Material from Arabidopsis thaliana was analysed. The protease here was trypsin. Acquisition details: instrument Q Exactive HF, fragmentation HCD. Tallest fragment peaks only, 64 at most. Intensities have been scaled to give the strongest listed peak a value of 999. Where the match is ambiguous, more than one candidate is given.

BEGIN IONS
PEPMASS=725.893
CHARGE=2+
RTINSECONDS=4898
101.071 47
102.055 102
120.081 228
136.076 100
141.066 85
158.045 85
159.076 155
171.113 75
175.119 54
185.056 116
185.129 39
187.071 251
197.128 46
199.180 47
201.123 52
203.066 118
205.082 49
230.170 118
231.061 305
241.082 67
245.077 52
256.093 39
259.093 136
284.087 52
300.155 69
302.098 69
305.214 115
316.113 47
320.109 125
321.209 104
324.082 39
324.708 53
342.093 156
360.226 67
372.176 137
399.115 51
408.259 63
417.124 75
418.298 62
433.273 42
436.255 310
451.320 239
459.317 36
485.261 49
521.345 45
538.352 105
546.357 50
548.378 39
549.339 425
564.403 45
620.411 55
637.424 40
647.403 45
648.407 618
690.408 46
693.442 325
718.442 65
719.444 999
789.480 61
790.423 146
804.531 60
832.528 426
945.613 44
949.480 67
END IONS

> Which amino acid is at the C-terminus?
Alanine, symbol A.

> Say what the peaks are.
205.08 = y2 +DA, 320.11 = y3 +D, 436.26 = b1 +[+304.2071]-M, 549.34 = b2 +L, 648.41 = b3 +V, 719.44 = b4 +A, 832.53 = b5 +L, 945.61 = b6 +L, 187.07 = y2-H2O, 302.10 = y3-H2O, 408.26 = a1, 521.35 = a2, 620.41 = a3, 804.53 = a5, 171.11 = int(VA), 185.13 = int(AL), 203.07 = int(DD-CO), 231.06 = int(DD), 245.08 = int(ED), 300.16 = int(LGE), 417.12 = int(GEDD), 102.06 = imm(E), 305.21 = tag ion

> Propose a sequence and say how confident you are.
[+304.2071]-MLVALLGEDDA
Conf.: 99%
Alternative assignments: n/a

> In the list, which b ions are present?
b1, b2, b3, b4, b5 and b6.

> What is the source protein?
Annexin D1 (ANN1, Q9SYT0), residues 307 to 317; the same sequence is also encoded elsewhere (other genes: 1).